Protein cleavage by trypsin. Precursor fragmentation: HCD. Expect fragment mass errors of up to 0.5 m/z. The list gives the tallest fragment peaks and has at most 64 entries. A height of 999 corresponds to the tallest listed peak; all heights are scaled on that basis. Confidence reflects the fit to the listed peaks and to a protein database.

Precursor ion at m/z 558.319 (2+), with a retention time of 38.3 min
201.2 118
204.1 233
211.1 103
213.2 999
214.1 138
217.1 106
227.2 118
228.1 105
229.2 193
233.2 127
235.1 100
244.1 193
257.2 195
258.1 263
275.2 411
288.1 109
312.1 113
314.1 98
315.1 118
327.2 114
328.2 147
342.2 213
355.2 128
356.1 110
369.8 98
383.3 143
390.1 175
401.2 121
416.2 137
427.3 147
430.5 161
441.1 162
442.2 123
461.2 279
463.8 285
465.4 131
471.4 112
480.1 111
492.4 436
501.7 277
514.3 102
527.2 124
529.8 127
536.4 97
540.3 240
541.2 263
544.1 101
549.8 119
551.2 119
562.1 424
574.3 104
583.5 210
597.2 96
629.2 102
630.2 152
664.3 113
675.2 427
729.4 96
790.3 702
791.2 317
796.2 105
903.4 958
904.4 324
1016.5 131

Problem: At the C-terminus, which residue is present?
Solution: K, that is, lysine.

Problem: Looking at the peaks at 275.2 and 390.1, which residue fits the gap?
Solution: gap=114.9; residue=aspartate (D); residue mass=115.0

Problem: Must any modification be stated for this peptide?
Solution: No, none to report.

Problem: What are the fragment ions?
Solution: 213.2 b2, 258.1 y2-17, 275.2 y2, 390.1 y3, 441.1 b4, 461.2 y4, 562.1 y5, 675.2 y6, 790.3 y7, 791.2 y7 isotope, 903.4 y8, 904.4 y8 isotope, 1016.5 y9

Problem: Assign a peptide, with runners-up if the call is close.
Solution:
  VLIDLTADQK, high

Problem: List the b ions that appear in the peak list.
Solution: b2 and b4.

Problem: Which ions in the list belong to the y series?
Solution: y2, y3, y4, y5, y6, y7, y8 and y9.

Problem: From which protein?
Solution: Cell division protein FtsX (ftsX, O34876), residues 62 to 71.